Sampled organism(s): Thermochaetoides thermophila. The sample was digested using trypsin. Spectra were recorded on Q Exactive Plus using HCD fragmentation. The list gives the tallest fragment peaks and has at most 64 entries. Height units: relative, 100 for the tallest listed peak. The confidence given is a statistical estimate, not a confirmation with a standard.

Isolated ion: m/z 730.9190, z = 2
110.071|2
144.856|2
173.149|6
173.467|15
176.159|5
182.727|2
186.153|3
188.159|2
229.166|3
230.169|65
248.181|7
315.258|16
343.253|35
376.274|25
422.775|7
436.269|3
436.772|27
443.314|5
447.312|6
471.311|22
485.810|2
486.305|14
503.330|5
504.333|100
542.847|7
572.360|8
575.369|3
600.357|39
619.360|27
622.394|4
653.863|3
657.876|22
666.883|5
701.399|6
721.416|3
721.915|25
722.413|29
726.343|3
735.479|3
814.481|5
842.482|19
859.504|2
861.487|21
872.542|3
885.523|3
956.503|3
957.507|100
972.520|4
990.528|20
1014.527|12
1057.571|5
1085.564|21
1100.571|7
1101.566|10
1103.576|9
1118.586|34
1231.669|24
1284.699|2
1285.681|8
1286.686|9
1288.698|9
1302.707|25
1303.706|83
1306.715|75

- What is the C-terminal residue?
  Residue: lysine (K).

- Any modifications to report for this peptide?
  Yes (a TMT 6/10/11-plex tag on the N-terminus and a TMT 6/10/11-plex tag on K9).

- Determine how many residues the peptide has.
  9 residues.

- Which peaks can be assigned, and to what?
  tag ion at 230.169; a1 at 315.258; b1 at 343.253; y1 at 376.274; a2 at 443.314; y2 at 447.312; b2 at 471.311; y3 at 504.333; a3 at 572.360; b3 at 600.357; y4 at 619.360; prec-H2O²⁺ at 721.915; prec-NH3²⁺ at 722.413; a5 at 814.481; b5 at 842.482; y6 at 861.487; b6 at 957.507; y7-H2O at 972.520; y7 at 990.528; b7 at 1014.527; a8 at 1057.571; b8 at 1085.564; y8-H2O at 1100.571; y8-NH3 at 1101.566; y8 at 1118.586

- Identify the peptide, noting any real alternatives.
  1. (tmt)-LQEELDGAK(tmt), probability 0.99

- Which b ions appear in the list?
  b1, b2, b3, b5, b6, b7 and b8.